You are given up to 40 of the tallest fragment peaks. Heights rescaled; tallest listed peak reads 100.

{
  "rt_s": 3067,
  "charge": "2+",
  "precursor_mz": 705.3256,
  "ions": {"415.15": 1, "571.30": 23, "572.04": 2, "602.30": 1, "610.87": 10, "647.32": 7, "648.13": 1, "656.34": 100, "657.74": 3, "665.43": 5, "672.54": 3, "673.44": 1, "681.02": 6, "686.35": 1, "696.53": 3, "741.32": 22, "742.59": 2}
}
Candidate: (+229.16)-GAGPC(+57.02)S(+79.97)PGLER (confidence 90%)
Modified residues: a TMT 6/10/11-plex tag on the N-terminus, carbamidomethylation on C5 and phosphorylation on S6
Molecular formula: C52[13C]4H94N16[15N]O21PS
Calculated mass: 1408.6373 Da
Share of listed intensity explained: 80%
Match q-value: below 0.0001
Observed mass: 1408.637 Da
Fragment assignments:
571.30 y5
656.34 prec-H3PO4^2+
672.54 b5
673.44 b5 13C
696.53 prec-H2O^2+
741.32 b6-H3PO4

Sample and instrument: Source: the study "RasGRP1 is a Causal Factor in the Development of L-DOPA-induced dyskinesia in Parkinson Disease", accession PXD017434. Sample organism: Mus musculus. Peptides were produced with trypsin as the protease. The instrument was Orbitrap Fusion, and the fragmentation method was CID. Low-resolution MS/MS; allow 0.5 m/z on fragment masses.